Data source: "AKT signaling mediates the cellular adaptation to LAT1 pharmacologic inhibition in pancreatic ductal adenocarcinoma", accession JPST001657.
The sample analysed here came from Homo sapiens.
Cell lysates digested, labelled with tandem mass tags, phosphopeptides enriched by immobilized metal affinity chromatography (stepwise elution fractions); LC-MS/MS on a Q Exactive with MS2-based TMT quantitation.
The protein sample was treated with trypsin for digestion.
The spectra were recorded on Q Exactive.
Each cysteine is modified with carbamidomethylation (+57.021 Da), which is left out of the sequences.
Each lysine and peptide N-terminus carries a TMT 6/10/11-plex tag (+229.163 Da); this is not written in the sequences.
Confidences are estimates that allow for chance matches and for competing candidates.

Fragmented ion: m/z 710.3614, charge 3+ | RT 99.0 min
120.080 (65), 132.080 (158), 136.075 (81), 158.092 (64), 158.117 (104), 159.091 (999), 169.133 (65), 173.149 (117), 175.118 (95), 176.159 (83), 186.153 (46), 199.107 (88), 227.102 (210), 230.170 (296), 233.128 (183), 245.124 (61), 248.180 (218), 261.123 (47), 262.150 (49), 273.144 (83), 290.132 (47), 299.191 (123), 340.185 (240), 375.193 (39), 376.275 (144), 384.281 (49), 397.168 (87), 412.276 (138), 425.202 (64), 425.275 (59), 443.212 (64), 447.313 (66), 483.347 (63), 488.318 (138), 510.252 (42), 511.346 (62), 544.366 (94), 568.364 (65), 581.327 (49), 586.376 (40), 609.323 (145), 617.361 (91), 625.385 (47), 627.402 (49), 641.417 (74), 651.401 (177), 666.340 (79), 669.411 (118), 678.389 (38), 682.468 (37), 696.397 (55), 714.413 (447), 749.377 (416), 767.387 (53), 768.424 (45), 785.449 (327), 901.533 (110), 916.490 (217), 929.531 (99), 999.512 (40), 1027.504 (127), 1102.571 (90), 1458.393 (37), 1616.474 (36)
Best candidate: S(ph)LVGTPYWMAPELISR (secure, 99%)
PTMs: phosphorylation on S1 | Bonds covered: 13 of 15 | Taxon: Homo sapiens | Observed mass: 2128.062 Da | Residues the ladder does not order: P6-Y7
Peak assignments:
120.080 65 ?
132.080 158 ?
136.075 81 imm(Y)
158.092 64 y1-NH3
158.117 104 ?
159.091 999 imm(W)
169.133 65 ?
173.149 117 ?
175.118 95 y1
176.159 83 ?
186.153 46 ?
199.107 88 int. TP
227.102 210 int. PE
230.170 296 cleaved tag
233.128 183 int. PY-CO
245.124 61 y2-NH3
248.180 218 ?
261.123 47 int. PY
262.150 49 y2
273.144 83 ?
290.132 47 ?
299.191 123 ?
340.185 240 int. PEL
375.193 39 ?
376.275 144 ?
384.281 49 ?
397.168 87 b1
412.276 138 b2-H3PO4
425.202 64 ?
425.275 59 ?
443.212 64 ?
447.313 66 ?
483.347 63 ?
488.318 138 y4
510.252 42 b2
511.346 62 b3-H3PO4
544.366 94 ?
568.364 65 b4-H3PO4
581.327 49 a3
586.376 40 ?
609.323 145 b3
617.361 91 y5
625.385 47 ?
627.402 49 ?
641.417 74 ?
651.401 177 ?
666.340 79 b4
669.411 118 b5-H3PO4
678.389 38 ?
682.468 37 ?
696.397 55 y6-H2O
714.413 447 y6
749.377 416 b5-H2O
767.387 53 b5
768.424 45 y7-NH3
785.449 327 y7
901.533 110 ?
916.490 217 y8
929.531 99 b7-H3PO4
999.512 40 a7
1027.504 127 b7
1102.571 90 y9
1458.393 37 ?
1616.474 36 ?